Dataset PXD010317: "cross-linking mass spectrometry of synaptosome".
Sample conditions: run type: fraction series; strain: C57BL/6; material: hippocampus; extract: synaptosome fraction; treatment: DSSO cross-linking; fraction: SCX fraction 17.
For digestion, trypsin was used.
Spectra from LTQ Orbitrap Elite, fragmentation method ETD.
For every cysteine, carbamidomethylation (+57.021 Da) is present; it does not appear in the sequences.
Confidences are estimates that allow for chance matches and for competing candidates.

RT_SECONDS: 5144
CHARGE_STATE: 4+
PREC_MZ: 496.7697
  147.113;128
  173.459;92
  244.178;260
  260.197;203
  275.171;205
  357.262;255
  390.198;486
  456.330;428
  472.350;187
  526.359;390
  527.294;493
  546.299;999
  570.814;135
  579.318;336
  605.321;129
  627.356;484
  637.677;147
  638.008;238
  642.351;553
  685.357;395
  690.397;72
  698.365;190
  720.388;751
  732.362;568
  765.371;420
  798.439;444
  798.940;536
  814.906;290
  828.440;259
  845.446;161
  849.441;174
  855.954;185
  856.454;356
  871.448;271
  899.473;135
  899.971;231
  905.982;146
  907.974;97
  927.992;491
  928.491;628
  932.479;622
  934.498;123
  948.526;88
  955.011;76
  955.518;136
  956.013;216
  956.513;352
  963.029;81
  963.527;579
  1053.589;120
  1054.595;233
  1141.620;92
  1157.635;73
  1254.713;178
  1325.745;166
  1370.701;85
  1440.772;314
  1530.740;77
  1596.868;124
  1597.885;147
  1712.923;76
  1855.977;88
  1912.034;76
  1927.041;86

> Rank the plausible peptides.
1. GISDRDALSKPDPCVILK (99%)

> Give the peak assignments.
147.113 y(1) | 260.197 y(2) | 472.350 y(4) | 1927.041 y(17) | 244.178 z(2) | 357.262 z(3) | 456.330 z(4) | 828.440 z(7) | 1053.589 z(9) | 527.294 z(9)++ | 570.814 z(10)++ | 627.356 z(11)++ | 720.388 z(13)++ | 798.439 z(14)++ | 855.954 z(15)++ | 899.473 z(16)++ | 956.013 z(17)++ | 637.677 z(17)+++ | 275.171 c(3) | 390.198 c(4) | 546.299 c(5) | 732.362 c(7) | 845.446 c(8) | 932.479 c(9) | 1157.635 c(11) | 579.318 c(11)++ | 685.357 c(13)++ | 765.371 c(14)++ | 814.906 c(15)++ | 871.448 c(16)++ | 927.992 c(17)++ | 1054.595 z(9)+H | 1254.713 z(11)+H | 1325.745 z(12)+H | 1440.772 z(13)+H | 1596.868 z(14)+H | 638.008 z(17)+++ isotope | 798.940 z(14)++ isotope | 856.454 z(15)++ isotope | 899.971 z(16)++ isotope | 928.491 c(17)++ isotope | 956.513 z(17)++ isotope | 1597.885 z(14)+H isotope

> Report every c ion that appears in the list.
c3, c4, c5, c7, c8, c9, c11, c13, c14, c15, c16 and c17.

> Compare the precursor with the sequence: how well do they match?
The m/z calculates to 496.7688, so the error is +1.9 ppm.

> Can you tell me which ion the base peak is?
The signal at m/z 546.299 is annotated c(5): the first 5 residues (GISDR), charge 1+.

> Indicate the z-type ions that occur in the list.
z2, z3, z4, z7, z9, z10, z11, z13, z14, z15, z16 and z17.